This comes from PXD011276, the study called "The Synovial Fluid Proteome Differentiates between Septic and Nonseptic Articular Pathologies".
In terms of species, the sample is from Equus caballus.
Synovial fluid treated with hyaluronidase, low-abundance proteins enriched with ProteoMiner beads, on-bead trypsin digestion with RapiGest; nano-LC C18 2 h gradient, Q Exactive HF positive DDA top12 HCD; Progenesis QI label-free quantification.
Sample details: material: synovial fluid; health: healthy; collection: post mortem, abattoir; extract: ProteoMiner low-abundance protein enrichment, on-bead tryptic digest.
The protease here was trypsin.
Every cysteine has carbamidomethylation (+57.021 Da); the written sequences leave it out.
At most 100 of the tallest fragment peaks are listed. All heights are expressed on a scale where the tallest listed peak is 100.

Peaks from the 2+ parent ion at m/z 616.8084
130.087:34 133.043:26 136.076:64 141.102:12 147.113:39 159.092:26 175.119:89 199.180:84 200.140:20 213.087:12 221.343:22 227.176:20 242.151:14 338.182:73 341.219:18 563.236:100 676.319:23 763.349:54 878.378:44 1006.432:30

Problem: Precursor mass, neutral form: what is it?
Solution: Applying (m/z − 1.00728) × 2 yields 1231.602 Da.

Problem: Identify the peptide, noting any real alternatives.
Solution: ILQDSLGGNCR
Assignment confidence: 99%

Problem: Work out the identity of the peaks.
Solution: imm C(cam) 133.043 | y1 175.119 | a2 199.180 | b2 227.176 | internal LQ 242.151 | y5 563.236 | y6 676.319 | y7 763.349 | y8 878.378 | y9 1006.432

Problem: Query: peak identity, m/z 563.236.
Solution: The ion y5 accounts for m/z 563.236: the last 5 residues (GGNCR), charge 1+.

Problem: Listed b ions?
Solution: b2.